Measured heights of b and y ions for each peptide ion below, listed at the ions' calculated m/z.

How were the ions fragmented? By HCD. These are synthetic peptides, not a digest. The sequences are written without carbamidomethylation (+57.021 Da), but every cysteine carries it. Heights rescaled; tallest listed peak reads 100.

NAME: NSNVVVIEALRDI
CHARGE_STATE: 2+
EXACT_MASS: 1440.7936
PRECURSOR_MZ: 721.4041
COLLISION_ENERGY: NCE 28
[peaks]
1. 1327.758: 14 [y12]
2. 1240.726: 14 [y11]
3. 1126.683: 17 [y10]
4. 1027.615: 100 [y9]
5. 928.546: 89 [y8]
6. 829.478: 59 [y7]
7. 716.394: 33 [y6]
8. 664.383: 10 [y12++]
9. 613.330: 13 [b6]
10. 587.351: 12 [y5]
11. 514.262: 22 [b5]
12. 415.194: 56 [b4]
13. 403.230: 9 [y3]
14. 316.125: 25 [b3]
15. 202.082: 43 [b2]
16. 132.102: 18 [y1]

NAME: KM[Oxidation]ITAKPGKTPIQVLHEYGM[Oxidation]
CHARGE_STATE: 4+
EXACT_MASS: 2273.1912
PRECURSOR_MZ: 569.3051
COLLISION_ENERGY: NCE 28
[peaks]
1. 1202.587: 6 [y10]
2. 992.451: 13 [y8]
3. 864.392: 28 [y7]
4. 811.987: 15 [b15++]
5. 793.406: 80 [y14++]
6. 765.324: 20 [y6]
7. 755.445: 6 [b14++]
8. 744.879: 5 [y13++]
9. 716.369: 9 [y12++]
10. 716.039: 9 [y19+++]
11. 705.911: 10 [b13++]
12. 703.722: 75 [b19+++]
13. 689.401: 22 [b6]
14. 684.715: 31 [b18+++]
15. 652.240: 10 [y5]
16. 641.881: 15 [b12++]
17. 630.361: 67 [b17+++]
18. 587.347: 20 [b16+++]
19. 561.307: 46 [b5]
20. 536.813: 10 [b10++]
21. 529.273: 33 [y14+++]
22. 503.966: 10 [b14+++]
23. 496.729: 4 [y8++]
24. 490.269: 7 [b4]
25. 486.289: 7 [b9++]
26. 470.943: 17 [b13+++]
27. 432.700: 5 [y7++]
28. 428.257: 10 [b12+++]
29. 393.731: 5 [b7++]
30. 390.562: 4 [b11+++]
31. 389.222: 6 [b3]
32. 386.138: 13 [y3]
33. 345.204: 6 [b6++]
34. 276.138: 6 [b2]
35. 223.075: 48 [y2]
36. 166.053: 100 [y1]

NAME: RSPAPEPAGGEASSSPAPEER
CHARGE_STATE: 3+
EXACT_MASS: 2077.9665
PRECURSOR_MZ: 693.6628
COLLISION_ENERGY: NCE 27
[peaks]
1. 1381.634: 5 [b15]
2. 1294.602: 2 [b14]
3. 1273.566: 2 [y13]
4. 1216.544: 1 [y12]
5. 1207.570: 4 [b13]
6. 1120.538: 7 [b12]
7. 1049.501: 16 [b11]
8. 1030.480: 12 [y10]
9. 959.443: 28 [y9]
10. 920.458: 9 [b10]
11. 918.424: 2 [y19++]
12. 872.411: 26 [y8]
13. 863.437: 7 [b9]
14. 834.379: 3 [y17++]
15. 806.416: 17 [b8]
16. 785.379: 28 [y7]
17. 775.366: 3 [b17++]
18. 721.331: 13 [y15++]
19. 698.347: 100 [y6]
20. 691.321: 12 [b15++]
21. 647.805: 4 [b14++]
22. 638.326: 47 [b6]
23. 637.286: 1 [y13++]
24. 604.289: 18 [b13++]
25. 601.294: 8 [y5]
26. 560.773: 27 [b12++]
27. 530.257: 22 [y4]
28. 525.254: 33 [b11++]
29. 509.283: 1 [b5]
30. 460.733: 9 [b10++]
31. 432.222: 5 [b9++]
32. 412.230: 17 [b4]
33. 403.711: 4 [b8++]
34. 393.193: 7 [y7++]
35. 368.193: 4 [b7++]
36. 349.677: 26 [y6++]
37. 304.162: 5 [y2]
38. 265.632: 4 [y4++]
39. 255.145: 1 [b5++]
40. 244.140: 3 [b2]
41. 175.119: 3 [y1]

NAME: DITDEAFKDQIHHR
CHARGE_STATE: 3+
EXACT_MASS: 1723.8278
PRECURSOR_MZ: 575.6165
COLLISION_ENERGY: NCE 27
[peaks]
1. 1276.606: 1 [b11]
2. 1163.521: 1 [b10]
3. 1151.607: 1 [y9]
4. 1080.570: 1 [y8]
5. 1035.463: 1 [b9]
6. 933.501: 1 [y7]
7. 805.408: 3 [y13++]
8. 805.406: 3 [y6]
9. 775.865: 1 [b13++]
10. 748.866: 100 [y12++]
11. 707.336: 1 [b12++]
12. 698.342: 23 [y11++]
13. 690.379: 2 [y5]
14. 645.273: 1 [b6]
15. 640.828: 11 [y10++]
16. 638.806: 1 [b11++]
17. 582.264: 1 [b10++]
18. 576.307: 20 [y9++]
19. 574.235: 1 [b5]
20. 562.321: 1 [y4]
21. 540.789: 5 [y8++]
22. 467.254: 2 [y7++]
23. 449.237: 4 [y3]
24. 445.193: 1 [b4]
25. 403.207: 1 [y6++]
26. 345.693: 1 [y5++]
27. 330.166: 3 [b3]
28. 312.178: 3 [y2]
29. 281.664: 1 [y4++]
30. 229.118: 15 [b2]
31. 225.122: 1 [y3++]
32. 175.119: 3 [y1]

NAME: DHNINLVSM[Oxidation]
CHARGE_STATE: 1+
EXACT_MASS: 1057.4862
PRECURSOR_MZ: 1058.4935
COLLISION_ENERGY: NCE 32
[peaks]
1. 893.448: 6 [b8]
2. 806.416: 38 [b7]
3. 806.408: 38 [y7]
4. 707.347: 90 [b6]
5. 594.263: 70 [b5]
6. 579.281: 5 [y5]
7. 480.220: 59 [b4]
8. 367.136: 100 [b3]
9. 352.154: 4 [y3]
10. 253.093: 66 [b2]
11. 166.053: 2 [y1]

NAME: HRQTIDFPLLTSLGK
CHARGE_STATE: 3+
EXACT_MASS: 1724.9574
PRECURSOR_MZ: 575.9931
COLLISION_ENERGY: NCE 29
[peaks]
1. 1108.590: 5 [b9]
2. 1090.614: 10 [y10]
3. 975.587: 11 [y9]
4. 898.453: 40 [b7]
5. 828.519: 59 [y8]
6. 790.433: 4 [b14++]
7. 751.385: 56 [b6]
8. 731.466: 24 [y7]
9. 661.864: 4 [b11++]
10. 636.358: 5 [b5]
11. 618.382: 38 [y6]
12. 611.341: 11 [b10++]
13. 554.799: 15 [b9++]
14. 523.274: 6 [b4]
15. 505.298: 21 [y5]
16. 498.257: 26 [b8++]
17. 488.297: 8 [y9++]
18. 449.730: 52 [b7++]
19. 414.763: 68 [y8++]
20. 404.250: 5 [y4]
21. 376.196: 100 [b6++]
22. 318.682: 9 [b5++]
23. 262.140: 8 [b4++]
24. 204.134: 10 [y2]
25. 159.113: 4 [y3++]
26. 147.113: 24 [y1]

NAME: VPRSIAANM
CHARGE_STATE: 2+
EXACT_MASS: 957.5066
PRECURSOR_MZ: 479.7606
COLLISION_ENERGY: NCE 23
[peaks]
1. 859.445: 13 [y8]
2. 809.463: 92 [b8]
3. 762.393: 5 [y7]
4. 695.420: 100 [b7]
5. 624.383: 42 [b6]
6. 606.292: 2 [y6]
7. 553.346: 17 [b5]
8. 430.226: 17 [y8++]
9. 406.175: 3 [y4]
10. 405.235: 38 [b8++]
11. 353.230: 3 [b3]
12. 348.214: 6 [b7++]
13. 335.138: 11 [y3]
14. 312.695: 3 [b6++]
15. 264.101: 55 [y2]
16. 197.128: 2 [b2]
17. 150.058: 49 [y1]

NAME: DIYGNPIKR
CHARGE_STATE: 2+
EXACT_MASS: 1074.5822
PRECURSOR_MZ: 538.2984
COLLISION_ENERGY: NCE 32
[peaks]
1. 847.478: 100 [y7]
2. 773.383: 1 [b7]
3. 684.415: 81 [y6]
4. 660.299: 1 [b6]
5. 627.394: 17 [y5]
6. 563.246: 2 [b5]
7. 513.351: 57 [y4]
8. 480.785: 11 [y8++]
9. 449.203: 4 [b4]
10. 424.243: 100 [y7++]
11. 416.298: 3 [y3]
12. 392.182: 5 [b3]
13. 342.711: 9 [y6++]
14. 314.200: 6 [y5++]
15. 303.214: 6 [y2]
16. 257.179: 3 [y4++]
17. 229.118: 35 [b2]
18. 175.119: 18 [y1]

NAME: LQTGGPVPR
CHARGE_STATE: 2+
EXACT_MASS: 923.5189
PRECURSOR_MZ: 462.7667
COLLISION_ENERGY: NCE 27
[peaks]
1. 811.442: 3 [y8]
2. 683.383: 100 [y7]
3. 653.362: 1 [b7]
4. 582.336: 24 [y6]
5. 525.314: 7 [y5]
6. 468.293: 8 [y4]
7. 457.241: 1 [b5]
8. 406.225: 3 [y8++]
9. 400.219: 1 [b4]
10. 371.240: 1 [y3]
11. 343.198: 5 [b3]
12. 342.195: 1 [y7++]
13. 291.672: 1 [y6++]
14. 272.172: 13 [y2]
15. 263.161: 1 [y5++]
16. 242.150: 37 [b2]
17. 234.650: 2 [y4++]
18. 175.119: 1 [y1]

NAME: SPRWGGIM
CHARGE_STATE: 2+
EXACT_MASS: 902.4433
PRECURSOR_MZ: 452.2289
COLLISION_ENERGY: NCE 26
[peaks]
1. 816.419: 1 [y7]
2. 754.399: 100 [b7]
3. 719.366: 4 [y6]
4. 641.315: 53 [b6]
5. 584.294: 4 [b5]
6. 563.265: 1 [y5]
7. 527.273: 2 [b4]
8. 408.713: 4 [y7++]
9. 377.703: 7 [b7++]
10. 377.185: 1 [y4]
11. 341.193: 3 [b3]
12. 321.161: 4 [b6++]
13. 264.140: 1 [b4++]
14. 263.142: 6 [y2]
15. 185.092: 1 [b2]
16. 150.058: 77 [y1]

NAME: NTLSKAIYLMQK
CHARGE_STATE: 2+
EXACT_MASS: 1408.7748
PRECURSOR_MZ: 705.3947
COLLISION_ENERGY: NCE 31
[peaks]
1. 1263.677: 7 [b11]
2. 1194.692: 30 [y10]
3. 1135.618: 14 [b10]
4. 1081.607: 88 [y9]
5. 1004.578: 30 [b9]
6. 994.575: 38 [y8]
7. 891.493: 29 [b8]
8. 866.480: 83 [y7]
9. 795.443: 39 [y6]
10. 728.430: 24 [b7]
11. 682.359: 55 [y5]
12. 648.373: 26 [y11++]
13. 615.346: 27 [b6]
14. 597.849: 35 [y10++]
15. 544.309: 7 [b5]
16. 541.307: 14 [y9++]
17. 519.296: 31 [y4]
18. 502.792: 5 [b9++]
19. 497.791: 8 [y8++]
20. 446.250: 5 [b8++]
21. 416.214: 20 [b4]
22. 406.212: 49 [y3]
23. 329.182: 30 [b3]
24. 275.171: 41 [y2]
25. 216.098: 100 [b2]
26. 147.113: 51 [y1]

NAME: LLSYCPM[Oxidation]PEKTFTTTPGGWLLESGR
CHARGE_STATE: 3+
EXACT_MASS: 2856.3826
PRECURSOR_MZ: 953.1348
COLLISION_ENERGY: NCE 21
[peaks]
1. 1786.839: 5 [b15]
2. 1374.701: 6 [y13]
3. 1316.115: 13 [y23++]
4. 1273.654: 7 [y12]
5. 1191.067: 6 [y21++]
6. 1172.606: 11 [y11]
7. 1111.052: 20 [y20++]
8. 1071.558: 100 [y10]
9. 989.007: 6 [y18++]
10. 974.505: 7 [y9]
11. 942.450: 6 [b16++]
12. 917.484: 8 [y8]
13. 893.923: 15 [b15++]
14. 881.390: 7 [b7]
15. 843.399: 5 [b14++]
16. 792.875: 5 [b13++]
17. 742.352: 4 [b12++]
18. 637.301: 6 [b5]
19. 586.807: 11 [y11++]
20. 561.299: 5 [y5]
21. 536.283: 54 [y10++]
22. 448.215: 5 [y4]
23. 314.207: 5 [b3]
24. 227.175: 7 [b2]
25. 175.119: 3 [y1]

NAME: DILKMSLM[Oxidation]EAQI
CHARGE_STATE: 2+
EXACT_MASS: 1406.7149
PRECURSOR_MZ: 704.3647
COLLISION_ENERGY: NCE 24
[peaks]
1. 1276.628: 10 [b11]
2. 1179.611: 6 [y10]
3. 1148.569: 60 [b10]
4. 1077.532: 33 [b9]
5. 1066.527: 10 [y9]
6. 948.489: 30 [b8]
7. 938.432: 6 [y8]
8. 801.454: 24 [b7]
9. 720.360: 8 [y6]
10. 688.370: 21 [b6]
11. 638.817: 28 [b11++]
12. 607.276: 14 [y5]
13. 601.338: 18 [b5]
14. 590.309: 3 [y10++]
15. 574.788: 57 [b10++]
16. 539.270: 100 [b9++]
17. 474.748: 18 [b8++]
18. 470.297: 9 [b4]
19. 460.240: 8 [y4]
20. 342.202: 22 [b3]
21. 331.198: 12 [y3]
22. 260.160: 55 [y2]
23. 229.118: 43 [b2]
24. 132.102: 11 [y1]